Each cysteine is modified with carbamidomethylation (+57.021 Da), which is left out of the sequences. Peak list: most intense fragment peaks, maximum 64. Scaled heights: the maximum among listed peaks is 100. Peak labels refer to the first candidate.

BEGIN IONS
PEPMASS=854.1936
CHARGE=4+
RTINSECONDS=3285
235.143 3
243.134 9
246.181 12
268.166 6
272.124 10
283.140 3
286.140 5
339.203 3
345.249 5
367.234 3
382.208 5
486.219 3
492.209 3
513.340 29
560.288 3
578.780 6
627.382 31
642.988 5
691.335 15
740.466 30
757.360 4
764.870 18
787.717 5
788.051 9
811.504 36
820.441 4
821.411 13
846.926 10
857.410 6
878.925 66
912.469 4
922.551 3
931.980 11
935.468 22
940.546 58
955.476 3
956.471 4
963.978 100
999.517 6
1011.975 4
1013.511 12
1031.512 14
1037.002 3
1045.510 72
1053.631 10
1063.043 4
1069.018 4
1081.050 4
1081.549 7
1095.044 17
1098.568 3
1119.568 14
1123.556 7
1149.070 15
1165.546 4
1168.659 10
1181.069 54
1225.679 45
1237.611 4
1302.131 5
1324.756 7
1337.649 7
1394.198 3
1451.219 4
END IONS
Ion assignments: 243.134 = internal IE; 246.181 = y2; 268.166 = internal PAV; 272.124 = internal VGD; 283.140 = internal NPA; 286.140 = internal DIG; 345.249 = y3; 367.234 = internal PAVV; 382.208 = internal NPAV; 513.340 = y5; 578.780 = b9^2+; 627.382 = y6; 642.988 = b17^3+; 691.335 = b12^2+; 740.466 = y7; 757.360 = b6; 764.870 = b13^2+; 787.717 = b21^3+; 788.051 = b21^3+ isotope; 811.504 = y8; 821.411 = b14^2+; 878.925 = b15^2+; 935.468 = b16^2+; 940.546 = y9; 963.978 = b17^2+; 1037.002 = b18-17^2+; 1045.510 = b18^2+; 1053.631 = y10; 1095.044 = b19^2+; 1123.556 = b20^2+; 1168.659 = y11; 1181.069 = b21^2+; 1225.679 = y12; 1237.611 = b22^2+; 1302.131 = b23^2+; 1324.756 = y13; 1337.649 = b24^2+; 1394.198 = b25^2+; 1451.219 = b26^2+
Candidate sequences: {"RLQM[Oxidation]PDRENPGAFIDIGYVGDIEAINPAVVK": "99%"}
Modifications: oxidation on M4
Chemical formula: C151H241N41O47S
Calculated mass: 3412.7449 Da
Intensity explained: 83%
Backbone bonds with an ion: 19 of 30
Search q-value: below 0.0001
Protein match: Acetylglutamate kinase (argB, Q0KF61)
Location: 148-178
Residues whose order the peaks leave open: R1-D6, R7-N9, P10-A12, P27-A28, V30-K31

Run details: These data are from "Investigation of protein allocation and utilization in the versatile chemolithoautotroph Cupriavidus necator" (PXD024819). The sample comes from Cupriavidus necator H16. Proteins were proteolysed with trypsin. Instrument: Q Exactive HF, HCD.